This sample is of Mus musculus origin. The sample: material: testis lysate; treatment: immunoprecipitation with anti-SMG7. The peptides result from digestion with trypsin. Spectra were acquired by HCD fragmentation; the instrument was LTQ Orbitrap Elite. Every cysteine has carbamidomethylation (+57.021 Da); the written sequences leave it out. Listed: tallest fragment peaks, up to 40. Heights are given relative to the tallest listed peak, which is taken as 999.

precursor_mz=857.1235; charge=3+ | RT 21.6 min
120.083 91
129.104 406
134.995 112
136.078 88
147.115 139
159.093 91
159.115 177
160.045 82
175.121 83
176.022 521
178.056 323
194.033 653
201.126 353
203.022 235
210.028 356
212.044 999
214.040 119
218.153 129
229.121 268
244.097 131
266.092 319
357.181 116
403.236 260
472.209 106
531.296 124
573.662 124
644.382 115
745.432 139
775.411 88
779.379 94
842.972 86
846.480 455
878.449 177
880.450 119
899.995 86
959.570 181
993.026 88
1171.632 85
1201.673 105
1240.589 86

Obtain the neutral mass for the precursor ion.
2568.349 Da, the result of (m/z minus 1.00728) times 3.

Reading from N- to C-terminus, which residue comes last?
K, lysine.

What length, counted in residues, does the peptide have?
Peptide length = 22 residues.

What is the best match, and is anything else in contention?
{"VEQDLWNHAFKNQITTLQGQAK": 0.90}

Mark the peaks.
846.480 y8; 129.104 y1-H2O; 201.126 a2; 229.121 b2; 403.236 y4; 959.570 y9; 147.115 y1; 745.432 y7; 218.153 y2; 531.296 y5; 357.181 b3; 644.382 y6; 472.209 b4; 1201.673 y11; 120.083 F immonium; 159.093 W immonium; 993.026 y17^2; 899.995 y16^2; 1240.589 b10; 842.972 y15^2

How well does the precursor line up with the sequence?
Theory gives m/z 857.1101; the error is then +15.6 ppm.

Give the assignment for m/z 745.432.
For m/z 745.432, the assignment is y7: the last 7 residues (TLQGQAK), charge 1+.

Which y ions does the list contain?
y1, y2, y4, y5, y6, y7, y8, y9, y11, y15, y16 and y17.

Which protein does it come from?
Nonsense-mediated mRNA decay factor SMG7 (Smg7, Q5RJH6), residues 56 to 77.